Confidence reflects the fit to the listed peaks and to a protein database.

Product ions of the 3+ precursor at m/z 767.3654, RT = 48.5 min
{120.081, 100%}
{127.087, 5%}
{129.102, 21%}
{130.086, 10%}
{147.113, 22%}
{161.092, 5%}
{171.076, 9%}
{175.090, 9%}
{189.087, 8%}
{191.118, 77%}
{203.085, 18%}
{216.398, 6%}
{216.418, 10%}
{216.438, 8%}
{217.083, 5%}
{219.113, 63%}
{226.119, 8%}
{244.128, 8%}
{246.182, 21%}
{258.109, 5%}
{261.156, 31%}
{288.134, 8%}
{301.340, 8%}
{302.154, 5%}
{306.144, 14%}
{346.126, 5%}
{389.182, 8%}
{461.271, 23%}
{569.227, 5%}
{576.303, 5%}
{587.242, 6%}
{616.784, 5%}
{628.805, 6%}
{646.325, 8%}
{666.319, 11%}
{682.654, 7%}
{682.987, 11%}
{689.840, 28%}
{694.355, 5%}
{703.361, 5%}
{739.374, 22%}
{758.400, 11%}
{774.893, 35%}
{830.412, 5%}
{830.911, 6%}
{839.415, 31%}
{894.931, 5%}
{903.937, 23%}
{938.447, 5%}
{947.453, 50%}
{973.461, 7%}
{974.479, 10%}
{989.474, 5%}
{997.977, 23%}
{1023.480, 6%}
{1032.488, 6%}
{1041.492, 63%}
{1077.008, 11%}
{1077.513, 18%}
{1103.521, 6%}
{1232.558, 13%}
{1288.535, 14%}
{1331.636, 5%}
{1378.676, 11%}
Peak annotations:
120.081  immonium F
129.102  y1-H2O
130.086  y1-NH3
147.113  y1
161.092  internal-ST-CO
171.076  internal-ST-H2O
189.087  internal-ST
191.118  a2
217.083  internal-SE
219.113  b2
244.128  y2-NH3
261.156  y2
288.134  b3-H2O
306.144  b3
346.126  internal-SEE
389.182  b4-H2O
461.271  y4
576.303  y5
646.325  y11 2+
689.840  y12 2+
739.374  y13 2+
774.893  y14 2+
830.412  y15-H2O 2+
830.911  y15-H2O 2+ isotope
839.415  y15 2+
894.931  y16-H2O 2+
903.937  y16 2+
938.447  y17-H2O 2+
947.453  y17 2+
974.479  y8-NH3
997.977  y18 2+
1032.488  y19-H2O 2+
1041.492  y19 2+
1077.008  y20 2+
1077.513  y20 2+ isotope
1378.676  y12
Likeliest peptide: FASTSEEAVSAQTRMQDTVNK
Confidence: secure, 99%
Lower-ranked matches: none
PTMs: none; Bond coverage: 14 of 20; From protein: CAP-Gly domain-containing linker protein 1 (Clip1, Q922J3); Position in protein: 813-833; Taxon: Mus musculus; Measured neutral mass: 2299.074 Da; Order taken from the database: A11-Q16, T18-V19

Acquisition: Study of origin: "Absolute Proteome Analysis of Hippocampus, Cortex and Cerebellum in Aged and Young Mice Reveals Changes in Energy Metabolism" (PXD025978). In terms of species, the sample is from Mus musculus. Sample details: strain: C57BL/10J; extract: SDS lysate, MED FASP LysC and trypsin digest. The proteins had been digested by trypsin. Instrument used: Q Exactive HF. Fragmentation used: HCD.